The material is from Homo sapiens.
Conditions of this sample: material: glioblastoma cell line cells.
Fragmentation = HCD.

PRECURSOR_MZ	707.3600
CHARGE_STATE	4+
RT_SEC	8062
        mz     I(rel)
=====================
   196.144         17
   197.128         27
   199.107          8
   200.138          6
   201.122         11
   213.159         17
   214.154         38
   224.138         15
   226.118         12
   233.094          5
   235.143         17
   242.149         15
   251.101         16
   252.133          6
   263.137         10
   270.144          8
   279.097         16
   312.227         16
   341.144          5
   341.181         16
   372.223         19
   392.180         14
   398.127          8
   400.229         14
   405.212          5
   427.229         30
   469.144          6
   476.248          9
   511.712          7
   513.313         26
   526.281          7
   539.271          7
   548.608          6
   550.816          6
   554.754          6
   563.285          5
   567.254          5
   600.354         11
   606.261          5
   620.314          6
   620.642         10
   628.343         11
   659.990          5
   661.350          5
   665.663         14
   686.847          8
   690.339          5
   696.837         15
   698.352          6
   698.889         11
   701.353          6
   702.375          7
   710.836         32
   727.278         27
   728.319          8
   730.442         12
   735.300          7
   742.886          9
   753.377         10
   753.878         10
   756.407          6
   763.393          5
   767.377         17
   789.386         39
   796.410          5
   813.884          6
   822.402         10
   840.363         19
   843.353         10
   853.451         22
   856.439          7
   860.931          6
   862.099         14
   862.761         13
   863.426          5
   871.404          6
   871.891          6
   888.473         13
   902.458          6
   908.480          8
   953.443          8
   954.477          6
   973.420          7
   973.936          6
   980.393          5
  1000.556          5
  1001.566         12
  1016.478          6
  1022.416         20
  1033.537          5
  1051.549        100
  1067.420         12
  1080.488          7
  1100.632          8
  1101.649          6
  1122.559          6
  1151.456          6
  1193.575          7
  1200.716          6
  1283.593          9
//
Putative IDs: {"Q[+0.9840]LPTAAPDKTEVTGDHIPTPQDLPQR": "65%", "QLPTAAPDKTEVTGDHIPTPQDLPQR selected as M+1": "25%"}
Either deamidation, or the instrument picked a heavier isotope.
Protein match: cAMP-regulated phosphoprotein 19 (ARPP19, P56211) | Organism: Homo sapiens | Measured neutral mass: 2825.411 Da
Explained peaks for the leading candidate: [(252.133, "internal PTA-H2O"), (270.144, "internal PTA"), (341.144, "internal PQD"), (341.181, "internal PDK"), (400.229, "y3"), (427.229, "y7 2+"), (513.313, "y4"), (526.281, "y9 2+"), (628.343, "y5"), (756.407, "y6"), (853.451, "y7"), (862.099, "y24 3+"), (1033.537, "y9-H2O"), (1051.549, "y9"), (1122.559, "y20 2+")]